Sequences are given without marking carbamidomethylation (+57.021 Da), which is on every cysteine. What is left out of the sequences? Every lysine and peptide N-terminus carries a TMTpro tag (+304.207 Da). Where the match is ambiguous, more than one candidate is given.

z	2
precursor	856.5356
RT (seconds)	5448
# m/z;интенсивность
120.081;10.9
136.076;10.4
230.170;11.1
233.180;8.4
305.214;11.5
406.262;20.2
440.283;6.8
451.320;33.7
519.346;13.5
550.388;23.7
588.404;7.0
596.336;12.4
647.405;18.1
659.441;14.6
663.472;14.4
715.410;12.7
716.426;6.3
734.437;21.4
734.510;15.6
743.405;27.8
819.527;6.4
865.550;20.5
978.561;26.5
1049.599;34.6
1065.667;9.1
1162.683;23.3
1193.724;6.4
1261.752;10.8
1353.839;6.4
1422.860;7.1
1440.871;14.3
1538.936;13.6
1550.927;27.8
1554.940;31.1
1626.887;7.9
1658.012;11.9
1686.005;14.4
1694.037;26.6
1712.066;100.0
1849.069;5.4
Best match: TIQSIMAIVK
Confidence: confident
Alternative assignments: none
Calculated mass: 1711.0563 Da
Explained intensity: 58%
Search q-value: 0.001
Source protein: Guanine nucleotide-binding protein G(i) subunit alpha-2 (Gnai2, P04897)
Location: 77-86
Species: Rattus norvegicus
Peptide ends: one end was not made by the enzyme
Residues the ladder does not order: none
Annotation: intact tag 305.214; b1 406.262; y1 451.320; b2 519.346; y2 550.388; b3 647.405; y3 663.472; b4-H2O 716.426; b4 734.437; y4 734.510; y5 865.550; b6 978.561; b7 1049.599; y7 1065.667; b8 1162.683; y8 1193.724; b9 1261.752; precursor 1712.066

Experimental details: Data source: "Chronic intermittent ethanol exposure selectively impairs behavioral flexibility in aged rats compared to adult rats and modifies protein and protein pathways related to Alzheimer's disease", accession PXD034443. Species: Rattus norvegicus. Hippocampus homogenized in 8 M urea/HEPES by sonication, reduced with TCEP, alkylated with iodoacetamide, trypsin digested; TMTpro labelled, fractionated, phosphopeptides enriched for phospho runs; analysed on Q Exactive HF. Proteolytic enzyme: trypsin. The experiment used Q Exactive HF as its mass spectrometer.